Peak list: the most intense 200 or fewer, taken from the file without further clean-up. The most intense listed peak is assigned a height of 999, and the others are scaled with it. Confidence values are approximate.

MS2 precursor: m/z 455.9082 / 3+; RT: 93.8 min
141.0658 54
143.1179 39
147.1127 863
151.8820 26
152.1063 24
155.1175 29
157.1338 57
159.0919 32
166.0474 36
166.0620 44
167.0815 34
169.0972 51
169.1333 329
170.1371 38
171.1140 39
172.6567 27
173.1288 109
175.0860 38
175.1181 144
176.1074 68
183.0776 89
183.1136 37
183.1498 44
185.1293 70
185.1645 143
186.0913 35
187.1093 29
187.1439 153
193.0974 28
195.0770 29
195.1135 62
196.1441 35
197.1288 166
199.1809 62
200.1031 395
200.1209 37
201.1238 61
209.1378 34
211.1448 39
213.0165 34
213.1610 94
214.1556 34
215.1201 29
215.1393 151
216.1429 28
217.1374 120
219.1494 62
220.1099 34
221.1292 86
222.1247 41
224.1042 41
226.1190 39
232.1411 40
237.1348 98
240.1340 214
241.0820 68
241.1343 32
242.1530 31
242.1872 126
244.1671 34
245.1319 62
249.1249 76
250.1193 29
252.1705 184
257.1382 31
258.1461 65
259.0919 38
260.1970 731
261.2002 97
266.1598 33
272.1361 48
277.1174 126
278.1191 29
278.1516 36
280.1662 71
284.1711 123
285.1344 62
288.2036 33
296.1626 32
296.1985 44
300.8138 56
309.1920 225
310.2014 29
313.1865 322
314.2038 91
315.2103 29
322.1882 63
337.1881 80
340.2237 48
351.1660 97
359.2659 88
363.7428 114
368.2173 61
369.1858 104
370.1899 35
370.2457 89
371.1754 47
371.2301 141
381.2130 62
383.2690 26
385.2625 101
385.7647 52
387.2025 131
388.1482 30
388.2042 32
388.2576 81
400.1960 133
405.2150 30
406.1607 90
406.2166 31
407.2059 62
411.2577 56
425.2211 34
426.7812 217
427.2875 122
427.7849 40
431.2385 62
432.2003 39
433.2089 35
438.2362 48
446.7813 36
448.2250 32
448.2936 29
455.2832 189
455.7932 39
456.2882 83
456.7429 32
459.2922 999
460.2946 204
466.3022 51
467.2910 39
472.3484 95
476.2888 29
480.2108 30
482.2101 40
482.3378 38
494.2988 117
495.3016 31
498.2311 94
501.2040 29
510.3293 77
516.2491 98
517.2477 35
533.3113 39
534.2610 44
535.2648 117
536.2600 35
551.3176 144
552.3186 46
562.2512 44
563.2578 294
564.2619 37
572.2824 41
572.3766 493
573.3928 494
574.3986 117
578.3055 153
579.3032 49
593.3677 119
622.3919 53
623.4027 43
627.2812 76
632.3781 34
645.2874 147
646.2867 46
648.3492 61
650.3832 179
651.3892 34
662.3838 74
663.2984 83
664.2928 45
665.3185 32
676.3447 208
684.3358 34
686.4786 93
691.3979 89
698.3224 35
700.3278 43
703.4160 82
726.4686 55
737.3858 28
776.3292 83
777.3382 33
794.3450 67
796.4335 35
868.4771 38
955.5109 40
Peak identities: y1 +K 147.1127 | y2 +I 260.1970 | y3 +Q 388.2576 | y4 +A 459.2922 | y5 +I 572.3766 | y6 +M 703.4160 | b2 +EK 258.1461 | b3 +F 405.2150 | b4 +E 534.2610 | b5 +E 663.2984 | b6 +M 794.3450 | y2-H2O 242.1872 | y3-H2O 370.2457 | y3-NH3 371.2301 | b2-H2O 240.1340 | b3-H2O 387.2025 | b4-H2O 516.2491 | b5-H2O 645.2874 | b6-H2O 776.3292 | internal IAQ 313.1865 | internal FEE-H2O 388.1482 | internal FEE 406.1607 | y2 isotope 261.2002 | b3-H2O isotope 388.2042 | y4 isotope 460.2946 | b4-H2O isotope 517.2477 | b5-H2O isotope 646.2867 | b6-H2O isotope 777.3382
Potential peptides:
  EKFEEMIAQIK - 99%
Modified residues: none; Error: +1.3 ppm; Species: Rattus norvegicus; Neutral mass: 1364.703 Da; Residues the ladder does not order: E1-K2
Probably co-isolated: DRQYLLFFHK/3 at m/z 456.25, with b2 272.1361 | y2 284.1711 | b3 400.1960 | y3 431.2385 | b4 563.2578 | y4 578.3055 | b5 676.3447 | y5 691.3979

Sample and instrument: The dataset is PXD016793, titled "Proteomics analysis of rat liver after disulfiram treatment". This sample is of Rattus norvegicus origin. Sample details: strain: Sprague-Dawley; material: liver; treatment: disulfiram; dose: 100 mg/kg body weight; medium: standard diet; time: 12 weeks. Proteolysis: trypsin. These are HCD spectra acquired on Q Exactive.